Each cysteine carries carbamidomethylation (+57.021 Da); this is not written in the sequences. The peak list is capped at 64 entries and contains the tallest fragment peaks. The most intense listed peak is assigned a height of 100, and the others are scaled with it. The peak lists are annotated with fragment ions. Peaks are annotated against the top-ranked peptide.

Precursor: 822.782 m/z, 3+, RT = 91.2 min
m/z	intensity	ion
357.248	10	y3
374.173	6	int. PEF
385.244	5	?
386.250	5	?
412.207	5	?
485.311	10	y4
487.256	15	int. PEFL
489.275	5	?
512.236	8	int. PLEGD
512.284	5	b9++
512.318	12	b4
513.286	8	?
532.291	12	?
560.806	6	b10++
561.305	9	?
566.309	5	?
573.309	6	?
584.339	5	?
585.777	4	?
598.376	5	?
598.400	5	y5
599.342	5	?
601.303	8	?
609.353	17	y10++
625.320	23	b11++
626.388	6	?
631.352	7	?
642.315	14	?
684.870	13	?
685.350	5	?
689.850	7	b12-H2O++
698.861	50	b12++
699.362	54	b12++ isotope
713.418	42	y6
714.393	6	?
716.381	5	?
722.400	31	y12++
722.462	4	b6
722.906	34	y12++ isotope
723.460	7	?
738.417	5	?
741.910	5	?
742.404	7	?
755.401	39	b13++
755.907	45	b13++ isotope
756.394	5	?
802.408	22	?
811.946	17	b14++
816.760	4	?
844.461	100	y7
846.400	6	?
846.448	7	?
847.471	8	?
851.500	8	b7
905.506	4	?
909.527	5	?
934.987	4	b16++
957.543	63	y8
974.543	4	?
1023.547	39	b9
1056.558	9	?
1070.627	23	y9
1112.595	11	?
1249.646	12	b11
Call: IIREPLEGDPEFLIMDIQLPK (0.50); alternatively IIREPIEGDPEFLIMDIQLPK (0.50)
Leucine and isoleucine cannot be told apart here.
Observed mass: 2465.324 Da

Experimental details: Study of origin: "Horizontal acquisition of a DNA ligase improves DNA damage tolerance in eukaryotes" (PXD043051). Sampled organism(s): Adineta vaga. Conditions of this sample: material: whole animal soluble protein extract. Proteins were digested with trypsin. Tandem mass spectra were obtained on timsTOF Pro.